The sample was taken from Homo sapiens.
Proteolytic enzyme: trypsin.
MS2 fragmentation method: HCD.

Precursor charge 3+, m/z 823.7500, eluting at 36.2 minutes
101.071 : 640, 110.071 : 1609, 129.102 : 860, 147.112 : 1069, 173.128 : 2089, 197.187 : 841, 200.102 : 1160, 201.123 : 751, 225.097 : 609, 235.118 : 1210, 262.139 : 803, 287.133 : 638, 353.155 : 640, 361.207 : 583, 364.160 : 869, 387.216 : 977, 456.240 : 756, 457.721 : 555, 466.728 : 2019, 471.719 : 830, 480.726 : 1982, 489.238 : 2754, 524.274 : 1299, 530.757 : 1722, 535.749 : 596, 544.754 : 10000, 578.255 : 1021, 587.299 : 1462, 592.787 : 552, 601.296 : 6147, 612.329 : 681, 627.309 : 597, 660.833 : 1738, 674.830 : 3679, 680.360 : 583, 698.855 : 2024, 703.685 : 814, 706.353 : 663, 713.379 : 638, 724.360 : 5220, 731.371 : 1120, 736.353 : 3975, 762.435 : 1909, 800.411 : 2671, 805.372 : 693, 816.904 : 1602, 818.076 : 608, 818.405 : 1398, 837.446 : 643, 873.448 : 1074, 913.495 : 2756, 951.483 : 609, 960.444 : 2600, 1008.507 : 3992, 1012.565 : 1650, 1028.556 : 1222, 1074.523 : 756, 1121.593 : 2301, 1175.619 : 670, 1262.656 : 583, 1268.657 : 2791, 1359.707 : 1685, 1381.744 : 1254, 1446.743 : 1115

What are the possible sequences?
MVRHPDSHQLFIGNLPHEVDK (very high)

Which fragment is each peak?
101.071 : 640 [imm. Q], 110.071 : 1609 [imm. H], 129.102 : 860 [y1-H2O], 147.112 : 1069 [y1], 173.128 : 2089 [?], 197.187 : 841 [?], 200.102 : 1160 [?], 201.123 : 751 [?], 225.097 : 609 [internal-SH], 235.118 : 1210 [internal-HP], 262.139 : 803 [y2], 287.133 : 638 [?], 353.155 : 640 [internal-SHQ], 361.207 : 583 [y3], 364.160 : 869 [internal-PHE], 387.216 : 977 [b3], 456.240 : 756 [?], 457.721 : 555 [?], 466.728 : 2019 [?], 471.719 : 830 [b8-H2O^2], 480.726 : 1982 [b8^2], 489.238 : 2754 [?], 524.274 : 1299 [b4], 530.757 : 1722 [?], 535.749 : 596 [b9-H2O^2], 544.754 : 10000 [b9^2], 578.255 : 1021 [internal-PHEVD], 587.299 : 1462 [?], 592.787 : 552 [b10-NH3^2], 601.296 : 6147 [b10^2], 612.329 : 681 [?], 627.309 : 597 [y5], 660.833 : 1738 [?], 674.830 : 3679 [b11^2], 680.360 : 583 [?], 698.855 : 2024 [?], 703.685 : 814 [?], 706.353 : 663 [y6-H2O], 713.379 : 638 [?], 724.360 : 5220 [y6], 731.371 : 1120 [b12^2], 736.353 : 3975 [b6], 762.435 : 1909 [?], 800.411 : 2671 [?], 805.372 : 693 [b7-H2O], 816.904 : 1602 [b14^2], 818.076 : 608 [precursor-NH3^3], 818.405 : 1398 [precursor-NH3^3 isotope], 837.446 : 643 [y7], 873.448 : 1074 [b15^2], 913.495 : 2756 [?], 951.483 : 609 [y8], 960.444 : 2600 [b8], 1008.507 : 3992 [y9], 1012.565 : 1650 [?], 1028.556 : 1222 [?], 1074.523 : 756 [?], 1121.593 : 2301 [y10], 1175.619 : 670 [?], 1262.656 : 583 [?], 1268.657 : 2791 [y11], 1359.707 : 1685 [?], 1381.744 : 1254 [y12], 1446.743 : 1115 [?]